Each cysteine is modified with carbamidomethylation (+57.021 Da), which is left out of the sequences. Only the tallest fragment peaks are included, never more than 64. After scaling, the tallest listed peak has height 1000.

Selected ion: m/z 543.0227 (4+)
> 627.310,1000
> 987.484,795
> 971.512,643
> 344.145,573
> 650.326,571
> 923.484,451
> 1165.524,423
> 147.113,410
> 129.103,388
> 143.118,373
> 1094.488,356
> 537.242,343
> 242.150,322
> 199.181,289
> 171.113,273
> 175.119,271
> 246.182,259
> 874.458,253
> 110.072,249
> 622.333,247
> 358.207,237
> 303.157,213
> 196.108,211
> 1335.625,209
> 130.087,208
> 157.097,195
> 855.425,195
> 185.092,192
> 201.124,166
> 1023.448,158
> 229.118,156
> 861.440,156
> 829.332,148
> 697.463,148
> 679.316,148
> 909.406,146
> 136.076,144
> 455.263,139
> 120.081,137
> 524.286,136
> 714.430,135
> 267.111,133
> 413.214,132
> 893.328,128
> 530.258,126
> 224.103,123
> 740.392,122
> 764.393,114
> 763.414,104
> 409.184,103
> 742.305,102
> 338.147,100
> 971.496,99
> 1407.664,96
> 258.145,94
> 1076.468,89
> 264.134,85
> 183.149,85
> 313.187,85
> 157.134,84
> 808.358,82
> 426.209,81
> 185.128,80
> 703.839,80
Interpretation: AEHAQLLAGLAANTEHEHEK (99%)
Formula: C92H145N29O32 | Calculated mass: 2168.0610 Da | Precursor mass error: +0.3 ppm | Intensity explained: 35% | Bond coverage: 14 of 19 | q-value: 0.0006 | Precursor neutral mass: 2168.062 Da
Peaks accounted for: 110.072: imm. H | 129.103: y(1)-H2O+ | 130.087: y(1)-NH3+ | 147.113: y(1)+ | 242.150: int. LAG | 258.145: y(2)-H2O+ | 313.187: int. AQL | 338.147: b(3)+ | 409.184: b(4)+ | 413.214: y(3)+ | 537.242: b(5)+ | 622.333: a(6)+ | 650.326: b(6)+ | 679.316: y(5)+ | 703.839: y(13)++ | 763.414: b(7)+ | 808.358: y(6)+ | 909.406: y(7)+ | 1023.448: y(8)+ | 1076.468: y(9)-H2O+ | 1094.488: y(9)+ | 1165.524: y(10)+ | 1335.625: y(12)+

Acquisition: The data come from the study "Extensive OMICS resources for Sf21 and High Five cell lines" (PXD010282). The study's record names Spodoptera frugiperda and Trichoplusia ni. Proteins were digested with trypsin. Fragment m/z values are singly charged equivalents where a charge could be assigned, and as recorded otherwise.